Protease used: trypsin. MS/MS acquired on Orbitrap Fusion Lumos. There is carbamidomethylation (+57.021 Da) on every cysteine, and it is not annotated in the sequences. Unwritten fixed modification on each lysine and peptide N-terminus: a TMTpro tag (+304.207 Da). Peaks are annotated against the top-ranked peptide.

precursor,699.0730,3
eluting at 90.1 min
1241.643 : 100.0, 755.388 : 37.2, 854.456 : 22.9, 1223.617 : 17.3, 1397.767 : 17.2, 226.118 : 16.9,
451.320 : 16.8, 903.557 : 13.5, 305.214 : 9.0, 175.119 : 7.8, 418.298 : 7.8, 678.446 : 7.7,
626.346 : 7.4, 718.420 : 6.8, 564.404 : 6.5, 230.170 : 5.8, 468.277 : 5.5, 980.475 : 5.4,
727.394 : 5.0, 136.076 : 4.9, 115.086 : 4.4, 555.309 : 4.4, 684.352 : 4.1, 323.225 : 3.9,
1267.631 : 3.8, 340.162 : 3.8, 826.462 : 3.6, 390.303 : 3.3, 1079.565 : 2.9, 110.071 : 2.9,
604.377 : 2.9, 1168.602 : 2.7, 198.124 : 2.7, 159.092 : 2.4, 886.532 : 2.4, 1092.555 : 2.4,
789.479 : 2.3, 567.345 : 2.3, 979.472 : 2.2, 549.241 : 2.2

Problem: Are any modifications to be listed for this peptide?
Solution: The answer is no.

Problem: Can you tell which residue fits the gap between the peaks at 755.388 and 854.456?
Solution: Observed 99.068, residue mass 99.068, matched to valine (V).

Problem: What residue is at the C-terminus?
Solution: Lysine, symbol K.

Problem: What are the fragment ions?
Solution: [(451.320, "y1"), (564.404, "y2"), (678.446, "y3"), (903.557, "y5"), (468.277, "b1"), (555.309, "b2"), (626.346, "b3"), (755.388, "b4"), (854.456, "b5"), (1079.565, "b7"), (789.479, "y4-NH3"), (886.532, "y5-NH3"), (727.394, "a4"), (826.462, "a5"), (340.162, "internal PQN"), (136.076, "imm(Y)"), (305.214, "cleaved tag")]

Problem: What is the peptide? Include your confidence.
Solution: YSAEVPQLPQNLK
Estimated confidence: secure, 99%